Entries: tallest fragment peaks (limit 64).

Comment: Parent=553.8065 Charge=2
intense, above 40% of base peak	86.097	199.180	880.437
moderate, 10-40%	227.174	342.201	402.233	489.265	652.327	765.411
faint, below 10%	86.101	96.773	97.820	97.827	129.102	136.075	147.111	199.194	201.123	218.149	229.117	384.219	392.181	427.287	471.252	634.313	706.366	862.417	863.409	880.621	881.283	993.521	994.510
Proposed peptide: IIDIYSPSAK (prob. 0.99)
Chemical formula: C51H83N11O16; Calculated mass: 1105.6019 Da; Precursor error: -3.1 ppm; Matched intensity: 95%; Neutral mass: 1105.598 Da; Residues whose order the peaks leave open: P7-S8
Peaks accounted for:
- 86.097: imm. L/I
- 129.102: y1-H2O
- 136.075: imm. Y
- 147.111: y1
- 199.180: a2
- 201.123: y2-NH3
- 218.149: y2
- 227.174: b2
- 229.117: int(ID)
- 342.201: b3
- 384.219: y4-H2O
- 392.181: int(DIY)
- 402.233: y4
- 471.252: y5-H2O
- 489.265: y5
- 634.313: y6-H2O
- 652.327: y6
- 765.411: y7
- 863.409: y8-NH3
- 880.437: y8
- 993.521: y9

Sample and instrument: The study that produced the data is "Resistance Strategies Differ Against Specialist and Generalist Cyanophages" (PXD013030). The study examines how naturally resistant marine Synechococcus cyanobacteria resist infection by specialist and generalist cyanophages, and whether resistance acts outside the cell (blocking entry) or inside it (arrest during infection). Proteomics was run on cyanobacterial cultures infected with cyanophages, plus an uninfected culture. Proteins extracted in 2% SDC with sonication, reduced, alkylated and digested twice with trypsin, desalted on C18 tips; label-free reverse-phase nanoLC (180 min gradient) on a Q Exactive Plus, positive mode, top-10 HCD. Experimental condition: organism: Synechococcus; treatment: cyanophage infection. Proteolysis: trypsin. MS/MS fragmentation: HCD.